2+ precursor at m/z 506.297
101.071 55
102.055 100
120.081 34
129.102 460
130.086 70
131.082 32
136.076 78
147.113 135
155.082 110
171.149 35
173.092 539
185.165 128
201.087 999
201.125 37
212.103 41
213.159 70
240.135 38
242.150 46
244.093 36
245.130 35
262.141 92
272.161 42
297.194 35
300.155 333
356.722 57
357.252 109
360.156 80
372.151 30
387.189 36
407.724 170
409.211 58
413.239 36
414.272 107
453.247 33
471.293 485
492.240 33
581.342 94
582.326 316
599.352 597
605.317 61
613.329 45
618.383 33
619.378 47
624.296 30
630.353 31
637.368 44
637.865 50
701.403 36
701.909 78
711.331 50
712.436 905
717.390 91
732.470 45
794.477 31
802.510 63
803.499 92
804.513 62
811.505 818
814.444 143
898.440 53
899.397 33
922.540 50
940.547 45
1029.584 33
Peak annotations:
- 147.113: y(1)
- 357.252: y(3)
- 414.272: y(4)
- 471.293: y(5)
- 599.352: y(6)
- 712.436: y(7)
- 356.722: y(7)^2
- 811.505: y(8)
- 940.547: y(9)
- 201.087: b(2)
- 300.155: b(3)
- 413.239: b(4)
- 129.102: y(1)-H2O
- 130.086: y(1)-NH3
- 582.326: y(6)-NH3
- 794.477: y(8)-NH3
- 922.540: y(9)-H2O
- 173.092: a(2)
- 272.161: a(3)
- 155.082: internal-GP
- 185.165: internal-VI-CO
- 212.103: internal-GGP
- 213.159: internal-VI
- 242.150: internal-IQ
- 101.071: imm(Q)
- 102.055: imm(E)
Candidates, best first:
1) AEVIQGGPLK	near certain
Calculated monoisotopic mass: 1010.5760 Da; Bonds covered: 8 of 9; Protein match: Pyruvate kinase (Celly_1256, F0RGQ5); Location: 146-155; Order not shown by the fragments: P8-L9

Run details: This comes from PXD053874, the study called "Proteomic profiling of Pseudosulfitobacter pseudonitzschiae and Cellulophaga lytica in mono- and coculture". The study's record names Cellulophaga lytica and Pseudosulfitobacter pseudonitzschiae. Conditions of this sample: material: cells from agar colonies; medium: RMAR agar (1.2% agar). Proteins were digested with trypsin. Peptides were fragmented with HCD and the spectra were recorded on Orbitrap Exploris 480.